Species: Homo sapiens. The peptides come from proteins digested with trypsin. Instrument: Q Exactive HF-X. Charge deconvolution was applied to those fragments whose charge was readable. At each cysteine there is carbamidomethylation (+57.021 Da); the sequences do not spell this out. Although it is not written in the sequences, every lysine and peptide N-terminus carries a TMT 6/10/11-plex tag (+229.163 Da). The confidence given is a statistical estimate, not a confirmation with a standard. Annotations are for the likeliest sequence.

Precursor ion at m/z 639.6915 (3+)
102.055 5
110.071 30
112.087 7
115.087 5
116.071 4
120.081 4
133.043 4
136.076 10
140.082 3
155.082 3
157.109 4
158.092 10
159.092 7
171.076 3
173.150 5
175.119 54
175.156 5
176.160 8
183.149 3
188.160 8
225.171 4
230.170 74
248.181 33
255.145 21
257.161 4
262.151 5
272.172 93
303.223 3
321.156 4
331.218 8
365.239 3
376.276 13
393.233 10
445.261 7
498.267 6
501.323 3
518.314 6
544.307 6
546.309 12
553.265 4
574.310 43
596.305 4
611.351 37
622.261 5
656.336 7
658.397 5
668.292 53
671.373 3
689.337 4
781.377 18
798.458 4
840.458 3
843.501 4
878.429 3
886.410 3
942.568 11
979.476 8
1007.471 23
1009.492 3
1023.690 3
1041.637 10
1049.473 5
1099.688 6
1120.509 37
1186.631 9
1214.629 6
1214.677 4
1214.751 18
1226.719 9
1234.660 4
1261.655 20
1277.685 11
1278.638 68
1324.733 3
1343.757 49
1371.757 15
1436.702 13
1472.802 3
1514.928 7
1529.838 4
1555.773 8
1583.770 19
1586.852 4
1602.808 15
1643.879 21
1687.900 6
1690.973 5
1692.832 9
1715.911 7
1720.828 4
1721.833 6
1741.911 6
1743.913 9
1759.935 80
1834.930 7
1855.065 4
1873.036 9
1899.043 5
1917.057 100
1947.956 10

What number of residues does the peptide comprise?
A total of 12 residues.

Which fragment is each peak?
175.119 -> y1 +R, 574.310 -> y4 +WNV, 689.337 -> y5 +D, 1371.757 -> y9, 1472.802 -> y10 +T, 1586.852 -> y11 +N, 331.218 -> b1 +T, 445.261 -> b2 +N, 546.309 -> b3 +T, 1099.688 -> b6 +PVK, 1343.757 -> b8 +ED, 1529.838 -> b9 +W, 1643.879 -> b10 +N, 157.109 -> y1-H2O, 158.092 -> y1-NH3, 257.161 -> y2-NH3, 303.223 -> a1, 518.314 -> a3, 1917.057 -> parent, 102.055 -> imm E, 112.087 -> imm R-NH3, 159.092 -> imm W, 230.170 -> tag ion

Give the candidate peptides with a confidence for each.
TNTPVKEDWNVR - high

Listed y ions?
y1, y4, y5, y9, y10 and y11.

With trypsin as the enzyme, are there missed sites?
The peptide has 1, after K6.

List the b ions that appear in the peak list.
b1, b2, b3, b6, b8, b9 and b10.